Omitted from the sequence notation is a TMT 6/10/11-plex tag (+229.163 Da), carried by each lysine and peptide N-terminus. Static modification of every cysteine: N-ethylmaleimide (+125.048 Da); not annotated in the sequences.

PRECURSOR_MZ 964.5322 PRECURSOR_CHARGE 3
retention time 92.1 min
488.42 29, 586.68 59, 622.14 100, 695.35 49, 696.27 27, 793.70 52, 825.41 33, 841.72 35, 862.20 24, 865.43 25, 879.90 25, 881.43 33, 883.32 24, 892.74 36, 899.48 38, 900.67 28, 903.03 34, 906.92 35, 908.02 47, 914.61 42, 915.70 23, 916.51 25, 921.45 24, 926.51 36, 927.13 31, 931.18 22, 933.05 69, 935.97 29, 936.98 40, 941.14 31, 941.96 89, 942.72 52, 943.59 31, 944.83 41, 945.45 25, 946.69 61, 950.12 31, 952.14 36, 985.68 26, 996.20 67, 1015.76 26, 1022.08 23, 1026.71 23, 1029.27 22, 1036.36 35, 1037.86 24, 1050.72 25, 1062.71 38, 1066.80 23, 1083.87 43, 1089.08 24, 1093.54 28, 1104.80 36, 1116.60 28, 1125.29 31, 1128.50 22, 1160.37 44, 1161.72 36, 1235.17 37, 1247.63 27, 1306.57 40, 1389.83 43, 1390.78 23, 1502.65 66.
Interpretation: KQFLPVAFPVGNAFSYYQSNR (prob. 90%)
Mods: only the fixed ones | Chemical formula: C131[13C]8H205N31[15N]2O34 | Calculated monoisotopic mass: 2890.5536 Da | Precursor mass error: +7.3 ppm | Explained intensity: 21% | Observed mass: 2890.575 Da | Order not shown by the fragments: K1-Q2, P5-A7, P9-V10, G11-A13, F14-R21
Annotation:
488.42 29 b4^2, 586.68 59 unknown, 622.14 100 b7^2, 695.35 49 unknown, 696.27 27 unknown, 793.70 52 b10^2, 825.41 33 y14^2, 841.72 35 unknown, 862.20 24 unknown, 865.43 25 unknown, 879.90 25 unknown, 881.43 33 unknown, 883.32 24 unknown, 892.74 36 unknown, 899.48 38 unknown, 900.67 28 unknown, 903.03 34 unknown, 906.92 35 unknown, 908.02 47 unknown, 914.61 42 b13^2, 915.70 23 unknown, 916.51 25 unknown, 921.45 24 unknown, 926.51 36 unknown, 927.13 31 unknown, 931.18 22 unknown, 933.05 69 unknown, 935.97 29 unknown, 936.98 40 unknown, 941.14 31 unknown, 941.96 89 unknown, 942.72 52 unknown, 943.59 31 unknown, 944.83 41 unknown, 945.45 25 unknown, 946.69 61 unknown, 950.12 31 unknown, 952.14 36 unknown, 985.68 26 unknown, 996.20 67 unknown, 1015.76 26 y18^2, 1022.08 23 unknown, 1026.71 23 unknown, 1029.27 22 unknown, 1036.36 35 unknown, 1037.86 24 unknown, 1050.72 25 unknown, 1062.71 38 unknown, 1066.80 23 unknown, 1083.87 43 unknown, 1089.08 24 y19^2, 1093.54 28 unknown, 1104.80 36 unknown, 1116.60 28 unknown, 1125.29 31 unknown, 1128.50 22 unknown, 1160.37 44 unknown, 1161.72 36 unknown, 1235.17 37 unknown, 1247.63 27 unknown, 1306.57 40 y11, 1389.83 43 b8, 1390.78 23 b8+i, 1502.65 66 y13.

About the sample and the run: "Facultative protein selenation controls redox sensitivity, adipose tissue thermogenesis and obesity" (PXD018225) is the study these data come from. Sample: Mus musculus. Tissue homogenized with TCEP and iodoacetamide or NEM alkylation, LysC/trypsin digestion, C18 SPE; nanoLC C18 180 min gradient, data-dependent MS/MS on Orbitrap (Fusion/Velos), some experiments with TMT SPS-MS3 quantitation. The protease used was trypsin. The instrument in this experiment was LTQ Orbitrap Velos; ions were fragmented by CID. Low-resolution MS/MS; allow 0.5 m/z on fragment masses.